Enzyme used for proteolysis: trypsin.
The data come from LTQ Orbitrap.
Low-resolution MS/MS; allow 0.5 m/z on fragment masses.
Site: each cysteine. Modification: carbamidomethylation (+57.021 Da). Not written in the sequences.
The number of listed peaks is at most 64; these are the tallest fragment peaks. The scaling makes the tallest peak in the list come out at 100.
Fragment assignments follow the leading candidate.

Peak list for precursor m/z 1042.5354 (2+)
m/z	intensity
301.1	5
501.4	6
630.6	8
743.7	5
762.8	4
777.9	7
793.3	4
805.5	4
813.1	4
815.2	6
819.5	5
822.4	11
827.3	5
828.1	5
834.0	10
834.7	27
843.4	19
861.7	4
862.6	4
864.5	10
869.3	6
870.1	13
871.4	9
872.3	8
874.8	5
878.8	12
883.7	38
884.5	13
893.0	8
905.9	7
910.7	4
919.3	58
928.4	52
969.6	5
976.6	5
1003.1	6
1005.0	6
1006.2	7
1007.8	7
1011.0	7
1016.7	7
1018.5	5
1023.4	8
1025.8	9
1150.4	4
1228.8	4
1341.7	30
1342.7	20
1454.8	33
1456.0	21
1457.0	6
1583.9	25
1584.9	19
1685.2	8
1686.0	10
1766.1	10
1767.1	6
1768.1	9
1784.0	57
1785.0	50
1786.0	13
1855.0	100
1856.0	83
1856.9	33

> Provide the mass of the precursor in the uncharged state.
2083.056 Da [(m/z − 1.00728) × 2].

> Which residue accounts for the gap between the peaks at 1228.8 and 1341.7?
Here the gap is 112.9, a match for leucine or isoleucine (L/I) with its residue mass of 113.1.

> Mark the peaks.
* 301.1 = y3
* 834.0 = b16-H2O²⁺
* 864.5 = b8
* 883.7 = b17-H2O²⁺
* 928.4 = b18²⁺
* 976.6 = b19²⁺
* 1228.8 = b12
* 1341.7 = b13
* 1342.7 = b13 M+1
* 1454.8 = b14
* 1583.9 = b15
* 1584.9 = b15 M+1
* 1766.1 = b17-H2O
* 1767.1 = b17-H2O M+1
* 1784.0 = b17
* 1785.0 = b17 M+1
* 1855.0 = b18
* 1856.0 = b18 M+1

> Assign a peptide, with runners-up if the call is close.
* LVQSTDGYAGHVIIETVAPN | high

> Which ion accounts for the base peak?
The ion observed at m/z 1855.0 is b18. It represents the first 18 residues (LVQSTDGYAGHVIIETVA), charge 1+.

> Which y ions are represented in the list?
y3.

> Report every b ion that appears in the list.
b8, b12, b13, b14, b15, b17, b18 and b19.